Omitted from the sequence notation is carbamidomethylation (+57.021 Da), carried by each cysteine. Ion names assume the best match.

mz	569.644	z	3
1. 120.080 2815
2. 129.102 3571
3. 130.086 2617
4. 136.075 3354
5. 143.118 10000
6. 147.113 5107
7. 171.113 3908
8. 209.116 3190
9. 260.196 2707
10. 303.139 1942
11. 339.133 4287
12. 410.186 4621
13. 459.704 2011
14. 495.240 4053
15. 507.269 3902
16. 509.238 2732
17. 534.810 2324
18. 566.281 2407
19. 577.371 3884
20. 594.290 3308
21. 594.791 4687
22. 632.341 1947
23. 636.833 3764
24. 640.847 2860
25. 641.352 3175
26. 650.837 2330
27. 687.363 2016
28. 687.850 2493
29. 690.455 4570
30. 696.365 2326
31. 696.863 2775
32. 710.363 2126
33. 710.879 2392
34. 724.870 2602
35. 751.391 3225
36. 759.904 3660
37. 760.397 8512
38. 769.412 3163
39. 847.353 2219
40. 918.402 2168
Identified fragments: y1+ +K = 147.11 | y2+ +L = 260.20 | y5+ +GIF = 577.37 | y6+ +L = 690.46 | y12++ = 640.85 | b2+ +AV = 171.11 | b8+ = 847.35 | b9+ +A = 918.40 | y1-H2O+ = 129.10 | y1-NH3+ = 130.09 | y12-NH3++ = 632.34 | y13-NH3++ = 696.37 | y14-H2O++ = 759.90 | y14-NH3++ = 760.40 | a2+ = 143.12 | imm(F) = 120.08 | y12++ 13C = 641.35 | y13-NH3++ 13C = 696.86
Top candidate: AVQQPDGLAVLGIFLK with a calcium ion in place of two protons (+37.947 Da) (unlocalised)
Conf.: 90%
Protein's organism: Mus musculus

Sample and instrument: The specimen is from Mus musculus. Sample details: material: retina; genotype: wild type; health: healthy; time: postnatal day 38; setting: dark rearing to postnatal day 28, then cyclic light rearing for 9 days; sex: male. Digestion of the proteins employed trypsin. Instrument used: Q Exactive. Fragmentation used: HCD.